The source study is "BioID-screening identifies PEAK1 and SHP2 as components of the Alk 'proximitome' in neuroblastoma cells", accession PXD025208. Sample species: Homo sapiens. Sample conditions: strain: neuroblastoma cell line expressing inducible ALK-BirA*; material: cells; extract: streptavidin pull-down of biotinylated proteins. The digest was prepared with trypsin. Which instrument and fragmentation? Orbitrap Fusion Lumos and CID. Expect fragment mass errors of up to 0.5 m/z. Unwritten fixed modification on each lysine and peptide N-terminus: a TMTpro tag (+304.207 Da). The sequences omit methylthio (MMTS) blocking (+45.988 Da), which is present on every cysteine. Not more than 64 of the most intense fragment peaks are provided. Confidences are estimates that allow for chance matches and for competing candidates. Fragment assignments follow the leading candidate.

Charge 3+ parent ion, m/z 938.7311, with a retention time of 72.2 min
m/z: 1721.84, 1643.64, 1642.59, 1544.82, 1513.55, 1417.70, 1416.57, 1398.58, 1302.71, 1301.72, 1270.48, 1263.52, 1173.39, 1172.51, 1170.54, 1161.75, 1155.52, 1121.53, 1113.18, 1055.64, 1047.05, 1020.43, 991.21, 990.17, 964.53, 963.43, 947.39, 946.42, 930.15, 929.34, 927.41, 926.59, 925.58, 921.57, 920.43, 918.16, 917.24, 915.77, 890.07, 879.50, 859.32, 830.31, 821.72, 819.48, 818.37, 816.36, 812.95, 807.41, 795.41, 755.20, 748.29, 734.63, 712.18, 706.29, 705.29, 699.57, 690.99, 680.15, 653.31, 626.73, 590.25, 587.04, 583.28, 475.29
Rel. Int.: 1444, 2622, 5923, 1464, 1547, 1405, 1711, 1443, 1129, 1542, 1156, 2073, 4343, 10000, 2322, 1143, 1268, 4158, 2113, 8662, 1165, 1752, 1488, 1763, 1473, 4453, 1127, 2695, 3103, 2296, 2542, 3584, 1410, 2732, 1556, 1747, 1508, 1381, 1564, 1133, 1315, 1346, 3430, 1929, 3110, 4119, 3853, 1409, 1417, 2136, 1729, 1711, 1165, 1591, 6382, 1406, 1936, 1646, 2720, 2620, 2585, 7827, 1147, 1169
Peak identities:
m/z 475.29: y3
m/z 587.04: y9++
m/z 590.25: y4
m/z 653.31: b3
m/z 705.29: y5
m/z 706.29: y5 iso1
m/z 748.29: b10-H2O++
m/z 812.95: b11-H2O++
m/z 816.36: b4
m/z 818.37: y6
m/z 819.48: y6 iso1
m/z 821.72: b11++
m/z 926.59: y15++
m/z 946.42: y7
m/z 947.39: y7 iso1
m/z 963.43: b5
m/z 964.53: b5 iso1
m/z 1020.43: b6
m/z 1055.64: b15++
m/z 1113.18: b16++
m/z 1121.53: b7
m/z 1170.54: b17++
m/z 1172.51: y9
m/z 1173.39: y9 iso1
m/z 1263.52: b18++
m/z 1270.48: b8
m/z 1398.58: b9
m/z 1416.57: y11
m/z 1417.70: y11 iso1
m/z 1513.55: b10
m/z 1642.59: b11
m/z 1643.64: b11 iso1
Likeliest peptide: NSFYM[+15.9949]GTCQDEPEQLDDWNR (high, 99%)
Modified residues: oxidation on M5 | Formula: C112[13C]7H173N29[15N]2O42S3 | Matched intensity: 67% | Cleavages seen: 15 of 19 | Source protein: Nuclear mitotic apparatus protein 1 (NUMA1, Q14980) | Location: 1900-1919 | Protein's organism: Homo sapiens | Neutral mass: 2813.171 Da